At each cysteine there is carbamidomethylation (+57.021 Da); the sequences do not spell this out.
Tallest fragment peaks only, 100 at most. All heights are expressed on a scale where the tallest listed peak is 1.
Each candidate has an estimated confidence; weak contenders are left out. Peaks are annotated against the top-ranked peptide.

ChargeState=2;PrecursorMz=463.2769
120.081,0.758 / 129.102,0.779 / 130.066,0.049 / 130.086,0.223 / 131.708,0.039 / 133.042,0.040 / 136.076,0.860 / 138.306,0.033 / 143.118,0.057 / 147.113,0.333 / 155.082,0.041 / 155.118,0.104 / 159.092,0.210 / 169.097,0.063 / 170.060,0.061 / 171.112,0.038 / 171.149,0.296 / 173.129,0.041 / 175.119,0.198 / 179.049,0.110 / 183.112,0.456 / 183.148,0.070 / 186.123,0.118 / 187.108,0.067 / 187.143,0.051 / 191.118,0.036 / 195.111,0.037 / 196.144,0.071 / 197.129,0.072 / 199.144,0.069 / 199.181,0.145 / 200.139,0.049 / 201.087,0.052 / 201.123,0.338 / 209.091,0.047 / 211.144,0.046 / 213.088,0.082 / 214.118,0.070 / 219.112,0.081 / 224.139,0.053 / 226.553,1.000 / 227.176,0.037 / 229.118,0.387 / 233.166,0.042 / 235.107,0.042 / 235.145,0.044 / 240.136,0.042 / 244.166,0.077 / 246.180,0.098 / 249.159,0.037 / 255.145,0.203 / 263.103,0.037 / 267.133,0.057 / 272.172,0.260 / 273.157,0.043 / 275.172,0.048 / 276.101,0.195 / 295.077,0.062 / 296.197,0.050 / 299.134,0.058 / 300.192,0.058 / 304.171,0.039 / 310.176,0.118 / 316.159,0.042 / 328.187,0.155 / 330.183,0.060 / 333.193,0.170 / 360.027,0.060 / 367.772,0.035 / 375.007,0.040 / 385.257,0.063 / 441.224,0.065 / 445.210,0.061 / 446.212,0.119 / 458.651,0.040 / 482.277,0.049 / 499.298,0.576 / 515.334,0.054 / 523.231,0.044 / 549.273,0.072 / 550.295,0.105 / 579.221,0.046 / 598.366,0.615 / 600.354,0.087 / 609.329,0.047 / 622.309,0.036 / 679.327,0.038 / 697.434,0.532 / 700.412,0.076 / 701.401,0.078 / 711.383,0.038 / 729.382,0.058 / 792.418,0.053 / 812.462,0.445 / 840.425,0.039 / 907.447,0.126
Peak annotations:
175.12	y1
272.17	y2
385.26	y3
499.30	y4
598.37	y5
697.43	y6
812.46	y7
229.12	b2
328.19	b3
255.15	y2-17
482.28	y4-17
310.18	b3-18
201.12	a2
300.19	a3
Ranked matches:
1) LDVVNIPR, very strong
Chemical formula: C41H72N12O12 | Precursor mass error: -0.0 ppm | Cleavages seen: 7 of 7 | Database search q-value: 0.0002 | Protein match: Glycoside hydrolase, end-alpha-1,4-polygalactosaminidase (Ferpe_0233, H9UA39) | Position in protein: 292-299 | Residues the ladder does not order: none

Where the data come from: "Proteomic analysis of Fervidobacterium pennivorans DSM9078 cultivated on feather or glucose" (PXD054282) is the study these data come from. Sample organism: Fervidobacterium pennivorans DSM 9078. Experimental condition: strain: DSM 9078; genome: CP003260. The protease used was trypsin. Tandem mass spectra were obtained on Orbitrap Exploris 480.